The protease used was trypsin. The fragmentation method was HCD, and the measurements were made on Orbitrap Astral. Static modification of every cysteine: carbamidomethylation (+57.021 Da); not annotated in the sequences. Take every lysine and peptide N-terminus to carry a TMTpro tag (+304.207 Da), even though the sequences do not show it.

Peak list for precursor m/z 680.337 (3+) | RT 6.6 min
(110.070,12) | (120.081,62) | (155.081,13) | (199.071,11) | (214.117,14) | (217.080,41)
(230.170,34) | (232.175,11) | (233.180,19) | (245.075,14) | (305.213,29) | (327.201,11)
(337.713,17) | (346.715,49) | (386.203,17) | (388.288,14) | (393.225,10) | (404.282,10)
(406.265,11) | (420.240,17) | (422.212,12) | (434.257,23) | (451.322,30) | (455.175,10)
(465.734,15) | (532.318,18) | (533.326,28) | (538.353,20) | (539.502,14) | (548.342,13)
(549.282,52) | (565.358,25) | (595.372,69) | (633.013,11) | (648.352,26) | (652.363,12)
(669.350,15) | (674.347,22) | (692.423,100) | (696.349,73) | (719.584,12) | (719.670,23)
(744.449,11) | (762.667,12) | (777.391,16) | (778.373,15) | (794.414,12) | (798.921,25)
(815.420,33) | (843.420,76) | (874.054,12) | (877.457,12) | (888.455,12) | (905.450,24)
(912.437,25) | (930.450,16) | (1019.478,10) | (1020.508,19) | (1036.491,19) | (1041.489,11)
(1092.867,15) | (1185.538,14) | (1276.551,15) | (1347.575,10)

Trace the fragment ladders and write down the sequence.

Given a precursor m/z of 680.337 and a charge of 3+, the neutral mass equals 2037.989 Da.

Beginning at water plus a proton (19.018), read the y ions from the C-terminus:
y1 451.322: +432.304 = K(+304.21)
y2 538.353: +87.031 = S
y3 595.372: +57.019 = G
y4 692.423: +97.051 = P
Last y ion to whole peptide (MH+): 1346.57 = a gap of unknown composition

b fragments, read from the N-terminus, starting with one proton (1.007):
b1 420.240: +419.233 = D with the terminal +304.21
b2 549.282: +129.042 = E
b3 696.349: +147.067 = F
b4 843.420: +147.071 = F
b5 930.450: +87.030 = S
b(n) 1276.551: +346.101 = a gap that could be C(+57.02) + W
b(n) 1347.575: +71.024 = A

These singly charged ions give only part of the sequence: DEFFS<gap 346.101>APGSK.

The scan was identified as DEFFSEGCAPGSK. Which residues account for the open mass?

Gap 346.101 -> EGC(+57.02) (346.095)
Its calculated mass is 2037.996 Da, and the precursor gives 2037.989.

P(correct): 99%
Fragment matches: [(692.42, "y4"), (843.42, "b4"), (696.35, "b3"), (595.37, "y3"), (120.08, "imm F"), (549.28, "b2"), (346.72, "y4 2+"), (217.08, "int(SE)"), (815.42, "a4"), (451.32, "y1"), (305.21, "cleaved tag"), (912.44, "b5-H2O"), (538.35, "y2"), (337.71, "y4-H2O 2+"), (420.24, "b1"), (930.45, "b5"), (1276.55, "b8"), (155.08, "int(PG)"), (1041.49, "b6-H2O"), (199.07, "int(SE-H2O)"), (1347.58, "b9")]